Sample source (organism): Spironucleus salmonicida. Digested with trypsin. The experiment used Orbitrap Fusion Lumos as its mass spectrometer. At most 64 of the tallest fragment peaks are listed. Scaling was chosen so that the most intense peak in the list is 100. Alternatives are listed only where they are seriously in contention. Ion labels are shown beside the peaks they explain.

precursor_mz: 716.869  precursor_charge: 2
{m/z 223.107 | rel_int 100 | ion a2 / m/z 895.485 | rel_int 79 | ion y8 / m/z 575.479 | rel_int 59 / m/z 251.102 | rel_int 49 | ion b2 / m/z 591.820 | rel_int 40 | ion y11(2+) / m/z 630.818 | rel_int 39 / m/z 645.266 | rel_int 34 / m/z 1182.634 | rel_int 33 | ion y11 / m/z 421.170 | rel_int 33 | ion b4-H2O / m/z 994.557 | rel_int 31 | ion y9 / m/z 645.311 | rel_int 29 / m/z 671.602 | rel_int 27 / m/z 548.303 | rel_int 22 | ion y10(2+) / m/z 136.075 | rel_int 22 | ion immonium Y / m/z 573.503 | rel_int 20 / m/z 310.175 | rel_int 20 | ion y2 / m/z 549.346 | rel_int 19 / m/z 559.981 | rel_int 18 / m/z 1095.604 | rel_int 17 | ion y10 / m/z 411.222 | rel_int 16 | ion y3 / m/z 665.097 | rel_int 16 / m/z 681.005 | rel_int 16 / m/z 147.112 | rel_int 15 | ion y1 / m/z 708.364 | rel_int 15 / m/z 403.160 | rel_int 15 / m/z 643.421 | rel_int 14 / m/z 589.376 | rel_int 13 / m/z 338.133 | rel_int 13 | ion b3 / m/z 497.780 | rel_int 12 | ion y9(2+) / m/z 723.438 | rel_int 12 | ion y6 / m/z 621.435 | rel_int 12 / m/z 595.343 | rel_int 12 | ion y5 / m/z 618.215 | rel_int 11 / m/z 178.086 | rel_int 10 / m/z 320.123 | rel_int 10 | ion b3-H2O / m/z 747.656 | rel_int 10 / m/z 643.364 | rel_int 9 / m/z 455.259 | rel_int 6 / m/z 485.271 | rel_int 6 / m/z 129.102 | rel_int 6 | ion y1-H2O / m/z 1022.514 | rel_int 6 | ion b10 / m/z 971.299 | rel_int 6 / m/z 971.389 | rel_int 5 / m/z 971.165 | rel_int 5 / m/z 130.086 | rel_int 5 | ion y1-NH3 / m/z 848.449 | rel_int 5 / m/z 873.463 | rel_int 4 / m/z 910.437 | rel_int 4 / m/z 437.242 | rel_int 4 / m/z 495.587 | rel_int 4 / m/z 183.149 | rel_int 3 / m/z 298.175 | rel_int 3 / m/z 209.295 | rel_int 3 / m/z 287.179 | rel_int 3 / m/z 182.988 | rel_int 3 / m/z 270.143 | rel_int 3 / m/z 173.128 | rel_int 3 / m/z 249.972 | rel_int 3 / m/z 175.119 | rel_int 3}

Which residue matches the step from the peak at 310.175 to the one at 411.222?
Observed difference: 101.047. Matching residue: threonine (T). Residue mass: 101.048.

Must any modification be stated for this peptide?
No modification to report.

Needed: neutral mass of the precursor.
Computed: 1431.723 Da. Method: (m/z − 1.00728) × 2.

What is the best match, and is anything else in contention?
SYSTVGDKALTYK
Confidence in the match: near certain